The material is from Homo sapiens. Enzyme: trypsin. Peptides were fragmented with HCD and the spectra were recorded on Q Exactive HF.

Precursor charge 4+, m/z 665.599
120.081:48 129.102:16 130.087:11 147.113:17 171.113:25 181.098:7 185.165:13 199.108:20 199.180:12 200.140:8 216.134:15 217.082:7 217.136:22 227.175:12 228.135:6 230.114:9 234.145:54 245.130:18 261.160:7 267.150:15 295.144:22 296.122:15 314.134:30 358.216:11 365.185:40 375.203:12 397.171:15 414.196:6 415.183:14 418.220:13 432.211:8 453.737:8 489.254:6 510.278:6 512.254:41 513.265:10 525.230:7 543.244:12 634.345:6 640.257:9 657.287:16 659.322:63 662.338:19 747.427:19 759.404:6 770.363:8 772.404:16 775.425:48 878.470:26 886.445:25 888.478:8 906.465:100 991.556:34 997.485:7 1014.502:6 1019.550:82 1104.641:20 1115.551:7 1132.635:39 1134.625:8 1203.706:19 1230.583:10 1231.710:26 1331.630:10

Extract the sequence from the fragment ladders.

Precursor m/z = 665.599, charge = 4+, neutral mass = 2658.367 Da.

y ions read from the C-terminal end; the starting point is water plus a proton (19.018):
y1 147.113: +128.095 = K
y2 234.145: +87.032 = S
y3 365.185: +131.040 = M
y4 512.254: +147.069 = F
y5 659.322: +147.068 = F
y6 772.404: +113.082 = L/I
y7 886.445: +114.041 = N
y8 1014.502: +128.057 = Q
y9 1115.551: +101.049 = T
y10 1230.583: +115.032 = D
y11 1331.630: +101.047 = T
From the last y ion to the whole peptide (MH+): 1327.74 = a gap (residues unknown)

With a proton (1.007) as the starting point, the b ladder from the N-terminus reads:
b? 418.220: +417.213 = a gap (residues unknown)
b? 662.338: +244.118 = a gap that fits F + P, or L/I + M (order open)
b? 775.425: +113.087 = L/I
b? 906.465: +131.040 = M
b? 1019.550: +113.085 = L/I
b? 1132.635: +113.085 = L/I
b? 1231.710: +99.075 = V

b 1231.710 plus y 1331.630 differs from the neutral mass plus two protons by 97.04 = P

Reading, N- to C-terminus: (417.213 Da)(244.118 Da)LMLLVPTDTQNLFFMSK (unresolved stretches are given as masses). Mass does not tell L from I, so L stands for either.

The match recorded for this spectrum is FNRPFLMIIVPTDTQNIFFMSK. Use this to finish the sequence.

The gap of 417.213 is FNR, calculated 417.212.
The gap of 244.118 is PF, calculated 244.121.
The whole peptide comes to 2658.370 Da, against 2658.367 measured.

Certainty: secure
Matched peaks:
- Imm-F, 120.081
- y1-H2O, 129.102
- y1-NH3, 130.087
- y1, 147.113
- int. PT-CO, 171.113
- int. PT-H2O, 181.098
- int. PT, 199.108
- int. II-CO, 199.180
- int. NI-CO, 200.140
- y2-H2O, 216.134
- int. TD, 217.082
- int. II, 227.175
- int. NI, 228.135
- int. TQ, 230.114
- y2, 234.145
- int. PF, 245.130
- int. FL, 261.160
- int. FF-CO, 267.150
- int. FF, 295.144
- int. PTD-H2O, 296.122
- int. PTD, 314.134
- int. PFL, 358.216
- y3, 365.185
- int. NIF, 375.203
- int. PTDT, 415.183
- b3, 418.220
- b7++, 453.737
- int. PFLM, 489.254
- b8++, 510.278
- y4, 512.254
- int. PTDTQ, 543.244
- a5, 634.345
- int. PTDTQN, 657.287
- y5, 659.322
- b5, 662.338
- a6, 747.427
- y6, 772.404
- b6, 775.425
- b15-H2O++, 878.470
- y7, 886.445
- b7, 906.465
- a8, 991.556
- y8-NH3, 997.485
- y8, 1014.502
- b8, 1019.550
- a9, 1104.641
- y9, 1115.551
- b9, 1132.635
- a10, 1203.706
- y10, 1230.583
- b10, 1231.710
- y11, 1331.630